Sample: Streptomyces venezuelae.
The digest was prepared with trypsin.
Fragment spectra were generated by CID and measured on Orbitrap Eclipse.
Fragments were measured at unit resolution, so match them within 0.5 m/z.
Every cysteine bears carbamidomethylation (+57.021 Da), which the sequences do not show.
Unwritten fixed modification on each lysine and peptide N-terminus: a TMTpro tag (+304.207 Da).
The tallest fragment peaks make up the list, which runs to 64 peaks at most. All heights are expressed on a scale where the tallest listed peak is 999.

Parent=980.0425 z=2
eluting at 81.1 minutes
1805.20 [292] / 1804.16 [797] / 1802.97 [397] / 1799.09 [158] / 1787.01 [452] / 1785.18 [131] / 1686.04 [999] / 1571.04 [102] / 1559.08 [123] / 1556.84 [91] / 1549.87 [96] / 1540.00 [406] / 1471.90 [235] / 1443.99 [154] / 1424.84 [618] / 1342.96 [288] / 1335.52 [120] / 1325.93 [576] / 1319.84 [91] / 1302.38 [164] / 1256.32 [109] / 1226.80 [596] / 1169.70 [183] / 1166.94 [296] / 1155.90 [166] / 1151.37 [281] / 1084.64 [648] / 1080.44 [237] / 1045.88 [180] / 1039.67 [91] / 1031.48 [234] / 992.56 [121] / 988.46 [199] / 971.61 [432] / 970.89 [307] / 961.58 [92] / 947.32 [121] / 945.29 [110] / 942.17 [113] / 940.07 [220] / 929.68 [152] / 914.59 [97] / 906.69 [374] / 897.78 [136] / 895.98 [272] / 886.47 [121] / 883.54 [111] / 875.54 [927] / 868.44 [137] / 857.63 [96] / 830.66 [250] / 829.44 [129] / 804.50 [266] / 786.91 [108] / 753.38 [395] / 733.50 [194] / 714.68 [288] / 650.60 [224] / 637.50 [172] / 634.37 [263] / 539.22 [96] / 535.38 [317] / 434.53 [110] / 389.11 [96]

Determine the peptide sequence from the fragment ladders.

The precursor ion at m/z 980.0425 carries charge 2+, so its neutral mass is 1958.070 Da.

y ions in order from the C-terminus, measured from water plus a proton (19.018):
y? 914.59: +895.57 = a gap, left open
y? 971.61: +57.02 = G
y? 1084.64: +113.03 = L/I
y? 1226.80: +142.16 = tentatively A + A
y? 1325.93: +99.13 = V
y? 1424.84: +98.91 = V
y? 1540.00: +115.16 = D
Remainder from the last y ion to MH+: 419.08 = D with the terminal +304.21

b ions: N-terminus first, starting mass one proton (1.007):
b2 535.38: +534.37 = a gap that may be D + D, or E + T, or M + V, after taking off the terminal +304.21 (this step gives no order)
b3 634.37: +98.99 = V
b4 733.50: +99.13 = V
b5 804.50: +71.00 = A
b6 875.54: +71.04 = A
b? 1471.90: +596.36 = a gap, left open
b? 1571.04: +99.14 = V
b? 1686.04: +115.00 = D
b? 1785.18: +99.14 = V
From the last b ion up to MH+ less water: 155.89 = R

Across the two ladders, b 1471.90 to the complement of y 914.59: 426.41 = a gap, left open

Combined: DDVVAALG(426.41 Da)VDVR. These steps give only the mass of each gap. L is written for L/I.

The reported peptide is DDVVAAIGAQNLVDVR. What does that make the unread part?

426.41: AQNL, 426.223 by calculation
The peptide's calculated mass is 1958.076 Da.

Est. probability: 99%
Peak labels: 1686.04 [b14] | 875.54 [b6] | 1084.64 [y10] | 1424.84 [y14] | 1226.80 [y12] | 1325.93 [y13] | 971.61 [y9] | 1540.00 [y15] | 535.38 [b2] | 970.89 [prec-H2O 2+] | 804.50 [b5] | 634.37 [b3] | 1471.90 [b12] | 733.50 [b4] | 1785.18 [b15] | 1571.04 [b13] | 914.59 [y8] | 857.63 [b6-H2O]